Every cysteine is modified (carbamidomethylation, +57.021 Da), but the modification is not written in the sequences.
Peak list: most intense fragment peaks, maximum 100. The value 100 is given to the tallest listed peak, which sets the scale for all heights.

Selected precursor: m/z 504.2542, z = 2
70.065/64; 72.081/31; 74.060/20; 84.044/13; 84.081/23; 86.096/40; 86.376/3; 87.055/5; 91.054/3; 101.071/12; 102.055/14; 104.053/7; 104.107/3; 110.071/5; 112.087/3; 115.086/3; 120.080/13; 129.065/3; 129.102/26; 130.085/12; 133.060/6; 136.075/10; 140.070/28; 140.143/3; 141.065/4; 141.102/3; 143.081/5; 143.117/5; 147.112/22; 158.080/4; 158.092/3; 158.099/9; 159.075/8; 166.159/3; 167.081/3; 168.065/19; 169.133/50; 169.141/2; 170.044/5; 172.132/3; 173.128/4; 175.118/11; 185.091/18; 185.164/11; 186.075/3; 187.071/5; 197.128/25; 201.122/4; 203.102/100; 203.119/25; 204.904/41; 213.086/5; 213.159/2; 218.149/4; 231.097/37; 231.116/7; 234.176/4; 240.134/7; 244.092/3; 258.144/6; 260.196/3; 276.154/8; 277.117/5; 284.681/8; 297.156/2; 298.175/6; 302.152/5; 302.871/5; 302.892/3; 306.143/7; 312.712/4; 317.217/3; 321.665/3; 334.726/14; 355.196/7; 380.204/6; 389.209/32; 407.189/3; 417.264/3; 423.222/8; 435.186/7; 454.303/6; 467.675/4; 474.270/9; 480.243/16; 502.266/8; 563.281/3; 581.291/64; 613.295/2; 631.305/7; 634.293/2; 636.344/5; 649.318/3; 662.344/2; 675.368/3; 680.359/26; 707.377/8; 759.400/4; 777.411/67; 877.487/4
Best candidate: TEPVTGFQ(+0.98)K, confident
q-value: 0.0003
From protein: Lipoamide acyltransferase component of branched-chain alpha-keto acid dehydrogenase complex, mitochondrial (Dbt, P53395)
Residues: 253-261
Taxon: Mus musculus
Assigned peaks: 70.065 imm. P; 72.081 imm. V; 74.060 a1; 84.044 imm. E-H2O; 84.081 imm. K-NH3; 102.055 imm. E; 120.080 imm. F; 129.102 y1-H2O; 130.085 y1-NH3; 141.065 internal TG-H2O; 147.112 y1; 159.075 internal TG; 169.133 internal PV-CO; 173.128 internal VT-CO; 197.128 internal PV; 201.122 internal VT; 203.102 a2; 213.086 b2-H2O; 231.097 b2; 258.144 y2-H2O; 276.154 y2; 277.117 internal FQ(+0.98); 298.175 internal PVT; 306.143 internal TGF; 355.196 internal PVTG; 380.204 y7-H2O++; 389.209 y7++; 423.222 y3; 435.186 internal TGFQ(+0.98); 480.243 y4; 502.266 internal PVTGF; 563.281 y5-H2O; 581.291 y5; 631.305 internal PVTGFQ(+0.98); 662.344 y6-H2O; 680.359 y6; 759.400 y7-H2O; 777.411 y7

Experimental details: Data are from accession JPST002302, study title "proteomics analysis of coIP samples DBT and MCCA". Origin (species): Mus musculus. Sample conditions: genotype: wild type; treatment: anti-DBT antibody pull-down. Proteolysis was carried out with trypsin. MS2 spectra: HCD, acquired on Q Exactive.